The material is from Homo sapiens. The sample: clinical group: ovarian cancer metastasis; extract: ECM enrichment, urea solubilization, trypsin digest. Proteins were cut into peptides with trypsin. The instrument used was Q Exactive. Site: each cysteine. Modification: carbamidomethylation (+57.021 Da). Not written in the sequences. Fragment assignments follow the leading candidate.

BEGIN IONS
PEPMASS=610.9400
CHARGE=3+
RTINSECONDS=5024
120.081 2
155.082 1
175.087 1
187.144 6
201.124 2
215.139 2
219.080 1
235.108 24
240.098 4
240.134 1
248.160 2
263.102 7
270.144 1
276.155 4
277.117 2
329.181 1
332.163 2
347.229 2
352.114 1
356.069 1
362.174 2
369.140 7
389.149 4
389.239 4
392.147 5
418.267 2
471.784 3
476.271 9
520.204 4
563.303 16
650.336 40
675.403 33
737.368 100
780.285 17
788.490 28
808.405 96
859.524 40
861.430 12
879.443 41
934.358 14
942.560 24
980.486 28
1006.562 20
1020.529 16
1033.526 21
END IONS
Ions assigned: 737.368 (y7), 808.405 (y8), 879.443 (y9), 650.336 (y6), 980.486 (y10), 235.108 (a2), 780.285 (b6), 563.303 (y5), 934.358 (b8-H2O), 861.430 (y9-H2O), 476.271 (y4), 263.102 (b2), 392.147 (b3), 276.155 (y2), 520.204 (b4), 389.239 (y3), 389.149 (int QEM), 120.081 (immonium F), 201.124 (int SL), 277.117 (int FE)
Matches: {"DFEQEMATAASSSSLEK": "99%"}
Formula: C75H119N19O32S; Calculated monoisotopic mass: 1829.7989 Da; Explained intensity: 66%; Bonds covered: 13 of 16; Order not fixed by the main ion series: D1-F2, E5-M6, E16-K17